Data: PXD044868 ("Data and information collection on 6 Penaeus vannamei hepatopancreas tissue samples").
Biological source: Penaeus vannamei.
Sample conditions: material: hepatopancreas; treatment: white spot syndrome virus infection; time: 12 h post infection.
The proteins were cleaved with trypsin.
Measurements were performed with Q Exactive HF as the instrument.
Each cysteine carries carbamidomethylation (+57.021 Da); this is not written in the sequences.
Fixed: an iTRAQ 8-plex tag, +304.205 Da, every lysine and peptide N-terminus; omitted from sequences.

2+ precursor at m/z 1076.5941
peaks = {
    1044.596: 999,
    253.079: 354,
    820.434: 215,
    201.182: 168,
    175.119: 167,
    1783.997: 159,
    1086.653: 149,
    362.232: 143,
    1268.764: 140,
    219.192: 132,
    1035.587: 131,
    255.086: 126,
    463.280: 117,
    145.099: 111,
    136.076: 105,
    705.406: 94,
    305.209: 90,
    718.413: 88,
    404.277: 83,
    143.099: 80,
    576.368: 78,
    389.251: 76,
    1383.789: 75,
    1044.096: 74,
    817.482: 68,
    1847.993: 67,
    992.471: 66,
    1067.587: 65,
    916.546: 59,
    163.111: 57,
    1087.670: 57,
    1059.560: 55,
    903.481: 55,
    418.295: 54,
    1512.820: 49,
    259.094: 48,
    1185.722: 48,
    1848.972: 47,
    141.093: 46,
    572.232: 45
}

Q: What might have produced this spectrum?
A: GTLEDM[+15.9949]VGLVVSLELTR
Match confidence: high

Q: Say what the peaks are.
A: 1044.60 [precursor-CH4SO++], 820.43 [b5+], 175.12 [y1+], 1086.65 [y10+], 362.23 [b1+], 1268.76 [y12-CH4SO+], 463.28 [b2+], 705.41 [b4+], 718.41 [y6+], 576.37 [b3+], 389.25 [y3+], 1383.79 [y13-CH4SO+], 817.48 [y7+], 1067.59 [precursor-H2O++], 916.55 [y8+], 1059.56 [b8-CH4SO+], 1512.82 [y14-CH4SO+], 1185.72 [y11+]

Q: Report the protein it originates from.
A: Uncharacterized protein (C7M84_001777, A0A3R7PQK0), residues 95 to 111.

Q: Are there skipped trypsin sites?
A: The peptide contains none.

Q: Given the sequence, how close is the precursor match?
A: Calculated m/z: 1076.5955; error: -1.3 ppm.